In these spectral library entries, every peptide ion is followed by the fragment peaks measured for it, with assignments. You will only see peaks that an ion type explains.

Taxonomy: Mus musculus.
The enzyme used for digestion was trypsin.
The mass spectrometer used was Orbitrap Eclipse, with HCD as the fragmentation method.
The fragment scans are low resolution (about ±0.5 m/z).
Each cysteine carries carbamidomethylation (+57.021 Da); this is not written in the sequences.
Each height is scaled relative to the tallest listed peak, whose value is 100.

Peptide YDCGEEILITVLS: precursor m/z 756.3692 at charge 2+
201.1/29.6 "y2-18"
219.2/57.2 "y2"
251.2/14.9 "a2"
279.1/12.9 "b2"
318.1/7.9 "y3"
439.2/13.5 "b3"
496.2/8.4 "b4"
625.2/20.8 "b5"
747.3/9.0 "precursor-18(2+)"
849.3/12.3 "b7-18"
867.3/89.5 "b7"
962.4/16.2 "b8-18"
980.4/100.0 "b8"
Confidence: 0.99

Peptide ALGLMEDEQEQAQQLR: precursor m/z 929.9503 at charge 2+
242.1/50.6 "b3"
288.2/12.1 "y2"
327.2/26.1 "a4"
416.3/14.8 "y3"
544.3/27.1 "y4"
615.2/69.3 "b6 or y5"
743.3/21.0 "y6"
800.5/100.0 "y13-18(2+)"
872.7/66.0 "y7"
920.9/14.9 "precursor-18(2+)"
1000.5/24.1 "y8"
Confidence: 0.99